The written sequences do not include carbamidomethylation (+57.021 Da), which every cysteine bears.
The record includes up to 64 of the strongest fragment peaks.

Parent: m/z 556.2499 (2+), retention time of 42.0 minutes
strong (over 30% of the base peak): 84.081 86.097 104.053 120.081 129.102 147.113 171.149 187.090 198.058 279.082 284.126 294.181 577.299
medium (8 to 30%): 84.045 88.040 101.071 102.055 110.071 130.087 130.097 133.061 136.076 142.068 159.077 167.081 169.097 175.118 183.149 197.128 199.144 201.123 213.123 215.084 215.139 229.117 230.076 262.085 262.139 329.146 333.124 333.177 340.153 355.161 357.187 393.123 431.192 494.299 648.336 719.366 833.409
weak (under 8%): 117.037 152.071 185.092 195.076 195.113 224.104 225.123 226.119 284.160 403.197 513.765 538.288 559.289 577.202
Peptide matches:
1. M[+15.9949]MNAAPGEFK (prob. 65%)
2. MM[+15.9949]NAAPGEFK (prob. 30%)
Too few site-determining ions to place the modification firmly.
Measured neutral mass: 1110.485 Da
Marked peaks (top candidate): E-H2O immonium (84.05) | K-NH3 immonium (84.08) | E immonium (102.06) | M immonium (104.05) | F immonium (120.08) | y1-H2O (129.10) | y1-NH3 (130.09) | y1 (147.11) | b2-CH4SO (215.08) | APG internal (226.12) | b2 (279.08) | PGE internal (284.13) | y2 (294.18) | APGE internal (355.16) | b3 (393.12) | PGEF internal (431.19) | y5-H2O (559.29) | y5 (577.30) | y6 (648.34) | y7 (719.37) | y8 (833.41)

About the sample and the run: The study covers Caenorhabditis elegans and Homo sapiens. Protein digestion was performed with trypsin. Fragmentation was carried out by HCD, with Q Exactive HF as the instrument.